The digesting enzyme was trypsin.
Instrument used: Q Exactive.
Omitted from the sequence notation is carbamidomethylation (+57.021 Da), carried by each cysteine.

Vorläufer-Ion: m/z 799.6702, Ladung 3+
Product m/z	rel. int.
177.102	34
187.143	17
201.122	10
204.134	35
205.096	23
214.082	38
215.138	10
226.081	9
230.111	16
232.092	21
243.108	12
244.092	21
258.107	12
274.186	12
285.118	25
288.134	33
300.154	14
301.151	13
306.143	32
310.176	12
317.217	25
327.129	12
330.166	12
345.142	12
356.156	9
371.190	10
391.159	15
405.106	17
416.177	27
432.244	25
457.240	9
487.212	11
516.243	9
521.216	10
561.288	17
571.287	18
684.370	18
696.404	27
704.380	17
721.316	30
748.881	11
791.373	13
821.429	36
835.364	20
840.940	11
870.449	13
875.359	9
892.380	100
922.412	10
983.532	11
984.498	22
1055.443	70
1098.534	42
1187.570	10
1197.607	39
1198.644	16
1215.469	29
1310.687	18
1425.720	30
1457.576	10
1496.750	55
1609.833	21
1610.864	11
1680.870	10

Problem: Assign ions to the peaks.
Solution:
177.102  a2
204.134  y2
205.096  b2
288.134  b3-H2O
306.143  b3
317.217  y3
330.166  TLD internal
391.159  DQF internal
405.106  CED internal
432.244  y4
516.243  b5-H2O
521.216  QFMN internal
561.288  y5
721.316  y6
791.373  b7-H2O
835.364  y7
875.359  y8-NH3
892.380  y8
922.412  b8-H2O
1055.443  y9
1215.469  y10
1457.576  y12

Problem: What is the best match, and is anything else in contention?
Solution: GFTLDQFMNQCYGNCEDLGK
P(correct): 0.99
Probably mixed in: SGSAADTQAIADIVNYHLNFYK (3+, m/z 800.06): b3 232.092, y2 310.176, y3 457.240, y4 571.287, y5 684.370, y6 821.429, y8 1098.534, y9 1197.607, y10 1310.687, y11 1425.720, y12 1496.750, y13 1609.833, y14 1680.870